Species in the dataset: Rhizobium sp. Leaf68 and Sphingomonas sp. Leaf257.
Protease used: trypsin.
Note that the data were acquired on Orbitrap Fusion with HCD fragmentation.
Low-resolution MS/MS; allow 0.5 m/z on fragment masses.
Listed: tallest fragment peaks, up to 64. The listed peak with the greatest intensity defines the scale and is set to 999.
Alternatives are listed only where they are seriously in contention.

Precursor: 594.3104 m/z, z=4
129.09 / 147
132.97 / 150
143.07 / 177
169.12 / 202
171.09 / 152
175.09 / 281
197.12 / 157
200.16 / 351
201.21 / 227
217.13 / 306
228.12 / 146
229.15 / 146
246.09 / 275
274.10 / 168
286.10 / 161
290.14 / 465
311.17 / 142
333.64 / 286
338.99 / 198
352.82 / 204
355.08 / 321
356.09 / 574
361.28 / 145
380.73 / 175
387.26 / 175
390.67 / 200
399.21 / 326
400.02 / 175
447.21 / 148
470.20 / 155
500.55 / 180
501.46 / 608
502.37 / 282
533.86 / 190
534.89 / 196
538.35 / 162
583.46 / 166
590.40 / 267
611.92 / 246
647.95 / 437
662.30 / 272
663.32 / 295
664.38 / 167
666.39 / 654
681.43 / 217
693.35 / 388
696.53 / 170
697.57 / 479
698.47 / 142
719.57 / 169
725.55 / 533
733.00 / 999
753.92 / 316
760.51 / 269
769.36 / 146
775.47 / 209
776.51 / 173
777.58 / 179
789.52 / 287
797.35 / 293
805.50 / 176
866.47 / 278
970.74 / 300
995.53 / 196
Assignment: GRLGPGQMIAVDLAEGKLYDDR (0.99)
Monoisotopic mass: 2373.2111 Da
Precursor mass error: +0.6 ppm
Share of listed intensity explained: 38%
Backbone bonds with an ion: 11 of 21
Order taken from the database: G1-G6, D12-L13, G16-D20
Peak labels:
175.09 y1
197.12 b2-17
290.14 y2
333.64 b7^2
399.21 b8^2
533.86 y9^2
538.35 b6
647.95 y11^2
663.32 y5-18
664.38 y5-18 isotope
666.39 b7
681.43 y5 or b14-18^2
697.57 y12^2
733.00 y13^2
769.36 a8
789.52 y14^2
797.35 b8
866.47 y7
995.53 y8